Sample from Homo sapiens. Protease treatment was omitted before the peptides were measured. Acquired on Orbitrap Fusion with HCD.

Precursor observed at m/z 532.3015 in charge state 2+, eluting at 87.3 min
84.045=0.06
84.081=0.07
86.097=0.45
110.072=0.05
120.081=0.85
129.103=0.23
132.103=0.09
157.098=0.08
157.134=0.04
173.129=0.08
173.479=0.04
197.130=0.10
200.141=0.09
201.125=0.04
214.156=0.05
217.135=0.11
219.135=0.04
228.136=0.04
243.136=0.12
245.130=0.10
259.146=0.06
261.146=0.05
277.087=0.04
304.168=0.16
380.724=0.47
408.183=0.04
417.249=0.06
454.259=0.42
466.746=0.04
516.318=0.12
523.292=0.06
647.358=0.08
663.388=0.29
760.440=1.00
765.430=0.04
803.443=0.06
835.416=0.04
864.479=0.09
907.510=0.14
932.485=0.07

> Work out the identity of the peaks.
y(1) +L 132.103; y(2) +E 261.146; y(3) +R 417.249; y(4) +V 516.318; y(5) +F 663.388; y(6) +P 760.440; y(6)++ 380.724; y(7) +F 907.510; y(7)++ 454.259; b(2) +GV 157.098; b(3) +F 304.168; b(6) +PFV 647.358; y(2)-H2O 243.136; a(2) 129.103; FP-CO internal 217.135; FP internal 245.130; E-H2O immonium 84.045; L/I immonium 86.097; F immonium 120.081

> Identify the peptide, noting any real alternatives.
GVFPFVREL
How sure: firm

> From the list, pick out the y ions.
y1, y2, y3, y4, y5, y6 and y7.

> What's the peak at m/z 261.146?
The annotation at m/z 261.146 is y(2), which stands for the last 2 residues (EL), charge 1+.

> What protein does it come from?
4'-phosphopantetheine phosphatase (PANK4, Q9NVE7), residues 632 to 640.